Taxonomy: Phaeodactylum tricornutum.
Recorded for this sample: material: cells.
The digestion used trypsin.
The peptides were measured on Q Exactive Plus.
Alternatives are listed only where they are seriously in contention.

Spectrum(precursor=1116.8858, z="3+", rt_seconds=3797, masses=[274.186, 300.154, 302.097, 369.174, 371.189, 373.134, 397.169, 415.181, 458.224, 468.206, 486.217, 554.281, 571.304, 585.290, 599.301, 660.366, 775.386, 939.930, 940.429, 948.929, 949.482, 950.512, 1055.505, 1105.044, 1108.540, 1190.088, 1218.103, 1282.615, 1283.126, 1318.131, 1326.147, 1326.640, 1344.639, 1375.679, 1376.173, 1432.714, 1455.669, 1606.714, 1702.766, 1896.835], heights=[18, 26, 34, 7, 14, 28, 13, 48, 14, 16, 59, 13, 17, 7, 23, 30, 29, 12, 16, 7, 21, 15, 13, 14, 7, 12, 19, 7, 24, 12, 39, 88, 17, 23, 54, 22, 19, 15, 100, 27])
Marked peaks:
274.186: y2 +VR
660.366: y6
775.386: y7 +D
1344.639: y13
1702.766: y16 +PTC[Carbamidomethyl]
1896.835: y17 +H[Carbamidomethyl]
948.929: y17²⁺
1218.103: y23²⁺
1282.615: y24²⁺ +E
1326.147: y25²⁺ +S
1375.679: y26²⁺ +V
1055.505: y30³⁺
300.154: b3 +ALD
415.181: b4 +D
486.217: b5 +A
599.301: b6 +L
1326.640: y13-H2O
939.930: y17-H2O²⁺
940.429: y17-NH3²⁺
397.169: b4-H2O
468.206: b5-H2O
458.224: a5
571.304: a6
302.097: int DDA
1376.173: y26²⁺ 13C
Putative peptide: ALDDALVSEGGIVLVH[Carbamidomethyl]PTC[Carbamidomethyl]GPTQADDISGEVR
Confidence: 0.40
Other contenders: other (confidence 0.60)